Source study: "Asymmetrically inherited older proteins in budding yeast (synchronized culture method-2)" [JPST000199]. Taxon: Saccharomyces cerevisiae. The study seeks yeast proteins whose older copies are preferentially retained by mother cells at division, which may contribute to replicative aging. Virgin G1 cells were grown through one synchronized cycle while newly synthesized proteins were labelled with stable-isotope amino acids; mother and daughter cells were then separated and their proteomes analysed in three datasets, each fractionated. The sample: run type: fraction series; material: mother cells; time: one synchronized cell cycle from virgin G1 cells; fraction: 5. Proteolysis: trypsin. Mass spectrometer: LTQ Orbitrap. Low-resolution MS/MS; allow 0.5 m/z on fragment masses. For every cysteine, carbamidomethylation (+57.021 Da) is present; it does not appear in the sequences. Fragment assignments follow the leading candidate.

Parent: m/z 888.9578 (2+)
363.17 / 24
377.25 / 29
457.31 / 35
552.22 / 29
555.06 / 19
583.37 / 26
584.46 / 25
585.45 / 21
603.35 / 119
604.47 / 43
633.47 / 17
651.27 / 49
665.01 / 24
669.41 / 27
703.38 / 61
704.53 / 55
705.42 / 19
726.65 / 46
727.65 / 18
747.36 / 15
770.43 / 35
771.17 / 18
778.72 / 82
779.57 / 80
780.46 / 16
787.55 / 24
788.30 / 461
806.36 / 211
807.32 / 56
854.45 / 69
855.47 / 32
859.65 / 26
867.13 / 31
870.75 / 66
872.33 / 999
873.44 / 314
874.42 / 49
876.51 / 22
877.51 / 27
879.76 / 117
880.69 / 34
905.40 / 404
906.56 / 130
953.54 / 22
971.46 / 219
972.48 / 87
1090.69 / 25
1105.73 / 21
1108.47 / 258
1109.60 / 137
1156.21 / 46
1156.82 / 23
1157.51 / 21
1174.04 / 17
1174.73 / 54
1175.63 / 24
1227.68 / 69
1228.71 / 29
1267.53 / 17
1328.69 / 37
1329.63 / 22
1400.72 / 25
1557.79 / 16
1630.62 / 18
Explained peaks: 703.38 is y6 | 879.76 is p-H2O++
Shortlist: {"QKKTFDVINPSNEEK": 0.60}